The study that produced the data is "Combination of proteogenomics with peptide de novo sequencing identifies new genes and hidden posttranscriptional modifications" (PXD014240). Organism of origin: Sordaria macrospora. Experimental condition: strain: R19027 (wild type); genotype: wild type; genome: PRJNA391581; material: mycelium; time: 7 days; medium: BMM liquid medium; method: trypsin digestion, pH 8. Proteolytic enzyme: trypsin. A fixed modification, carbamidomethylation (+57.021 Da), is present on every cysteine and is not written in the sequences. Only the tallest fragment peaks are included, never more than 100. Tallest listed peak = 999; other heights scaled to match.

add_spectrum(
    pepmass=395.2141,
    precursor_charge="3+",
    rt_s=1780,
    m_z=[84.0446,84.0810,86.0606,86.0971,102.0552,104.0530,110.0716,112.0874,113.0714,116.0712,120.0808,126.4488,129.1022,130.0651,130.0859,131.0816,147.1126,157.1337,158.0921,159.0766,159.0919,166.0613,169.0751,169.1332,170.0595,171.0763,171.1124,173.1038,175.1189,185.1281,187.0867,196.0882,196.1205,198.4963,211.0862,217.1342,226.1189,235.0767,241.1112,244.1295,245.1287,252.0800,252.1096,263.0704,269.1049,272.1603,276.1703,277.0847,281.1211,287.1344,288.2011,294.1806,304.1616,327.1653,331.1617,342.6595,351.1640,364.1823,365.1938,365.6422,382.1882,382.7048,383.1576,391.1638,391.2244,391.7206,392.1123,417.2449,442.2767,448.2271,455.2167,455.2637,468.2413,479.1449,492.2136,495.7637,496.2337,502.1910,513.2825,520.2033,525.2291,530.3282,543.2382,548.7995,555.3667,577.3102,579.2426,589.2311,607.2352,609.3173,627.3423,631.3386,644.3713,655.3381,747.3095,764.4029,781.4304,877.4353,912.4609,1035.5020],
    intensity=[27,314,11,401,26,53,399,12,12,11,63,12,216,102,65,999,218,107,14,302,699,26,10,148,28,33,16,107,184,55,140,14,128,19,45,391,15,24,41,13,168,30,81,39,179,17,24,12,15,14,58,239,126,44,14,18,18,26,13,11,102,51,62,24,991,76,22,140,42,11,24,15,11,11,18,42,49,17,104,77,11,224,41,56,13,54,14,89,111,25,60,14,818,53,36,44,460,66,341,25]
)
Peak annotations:
84.0446 immonium E-H2O
86.0971 immonium L/I
102.0552 immonium E
104.0530 immonium M
110.0716 immonium H
112.0874 immonium R-NH3
131.0816 a2+
157.1337 int. AL-CO
158.0921 y1-NH3+
159.0766 b2+
175.1189 y1+
185.1281 int. AL
241.1112 int. MH-CO
252.1096 int. HN
269.1049 int. MH
272.1603 b3+
287.1344 y2-NH3+
304.1616 y2+
365.1938 int. HNL
382.1882 int. LMH
382.7048 y6-NH3++
417.2449 y3+
448.2271 y7-NH3++
496.2337 int. LMHN
513.2825 y8++
530.3282 y4+
548.7995 y9++
627.3423 y5-NH3+
644.3713 y5+
764.4029 y6-NH3+
781.4304 y6+
First choice: SALMHNLIER
P(correct): 99%
Theoretical neutral mass: 1182.6179 Da
Error: +2.1 ppm
Explained intensity: 47%
Bonds covered: 9 of 9
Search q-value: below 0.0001
Species: Sordaria macrospora
Observed mass: 1182.620 Da
Stretches of unproven order: none
Likely also present: KDM[+15.9949]ESWPFK (3+), giving y1+ 147.1126, b2+ 244.1295, y2+ 294.1806, b3+ 391.1638, b4+ 520.2033, y4+ 577.3102, b5+ 607.2352